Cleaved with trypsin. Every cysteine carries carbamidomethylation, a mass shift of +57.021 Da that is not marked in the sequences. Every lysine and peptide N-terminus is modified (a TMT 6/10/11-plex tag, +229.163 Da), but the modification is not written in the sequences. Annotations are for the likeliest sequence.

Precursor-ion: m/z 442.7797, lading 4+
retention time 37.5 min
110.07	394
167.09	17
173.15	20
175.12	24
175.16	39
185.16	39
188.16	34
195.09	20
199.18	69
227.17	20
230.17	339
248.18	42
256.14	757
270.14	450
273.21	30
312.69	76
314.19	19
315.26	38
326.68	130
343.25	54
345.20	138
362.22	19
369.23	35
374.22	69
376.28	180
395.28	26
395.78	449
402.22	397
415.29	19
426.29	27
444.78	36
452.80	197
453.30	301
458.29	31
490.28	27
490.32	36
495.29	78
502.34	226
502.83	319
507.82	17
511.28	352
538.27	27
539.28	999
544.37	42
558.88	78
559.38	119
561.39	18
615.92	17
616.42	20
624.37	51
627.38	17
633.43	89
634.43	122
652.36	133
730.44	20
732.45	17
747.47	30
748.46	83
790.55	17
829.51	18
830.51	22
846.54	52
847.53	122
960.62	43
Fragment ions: 376.28 is y1 | 790.55 is y3 | 395.78 is y3^2+ | 452.80 is y4^2+ | 502.34 is y5^2+ | 558.88 is y6^2+ | 345.20 is b1 | 402.22 is b2 | 539.28 is b3 | 270.14 is b3^2+ | 652.36 is b4 | 326.68 is b4^2+ | 374.22 is a2 | 511.28 is a3 | 624.37 is a4 | 167.09 is internal GH-CO | 195.09 is internal GH | 199.18 is internal LI-CO | 227.17 is internal LI | 415.29 is internal GK | 110.07 is Imm-H | 230.17 is whole tag
First choice: DGHLIVNGKK, 0.99
Molecular formula: C71[13C]12H141N18[15N]3O20; Theoretical neutral mass: 1767.0975 Da; Mass error: -4.4 ppm; Matched intensity: 61%; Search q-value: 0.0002; Measured neutral mass: 1767.090 Da; Residues the ladder does not order: G8-K9